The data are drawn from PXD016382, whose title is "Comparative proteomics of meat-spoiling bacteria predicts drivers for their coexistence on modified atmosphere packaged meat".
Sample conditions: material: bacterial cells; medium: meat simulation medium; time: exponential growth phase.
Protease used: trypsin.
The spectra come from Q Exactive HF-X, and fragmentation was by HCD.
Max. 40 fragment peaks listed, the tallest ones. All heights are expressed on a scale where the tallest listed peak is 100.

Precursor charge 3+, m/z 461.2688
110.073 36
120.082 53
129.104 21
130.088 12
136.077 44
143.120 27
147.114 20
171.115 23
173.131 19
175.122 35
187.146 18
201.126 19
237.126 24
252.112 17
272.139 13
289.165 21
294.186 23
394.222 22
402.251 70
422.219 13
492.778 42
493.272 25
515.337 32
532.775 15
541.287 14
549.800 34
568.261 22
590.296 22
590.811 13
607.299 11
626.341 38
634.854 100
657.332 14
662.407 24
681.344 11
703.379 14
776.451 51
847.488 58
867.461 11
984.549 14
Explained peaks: y(11)++ at 634.854, y(3)+ at 402.251, y(7)+ at 847.488, imm(F) at 120.082, y(6)+ at 776.451, y(8)++ at 492.778, y(11)-NH3++ at 626.341, imm(H) at 110.073, y(1)+ at 175.122, y(9)++ at 549.800, y(4)+ at 515.337, a(2)+ at 143.120, y(5)+ at 662.407, b(2)+ at 171.115, y(2)+ at 289.165, int NH at 252.112, y(9)-NH3++ at 541.287, y(8)+ at 984.549, int GINH at 422.219, y(2)-NH3+ at 272.139, b(8)+ at 867.461
Potential peptides:
- IGINHANFLINR, 99%
Formula: C62H100N20O16
Explained intensity: 66%
Stretches of unproven order: none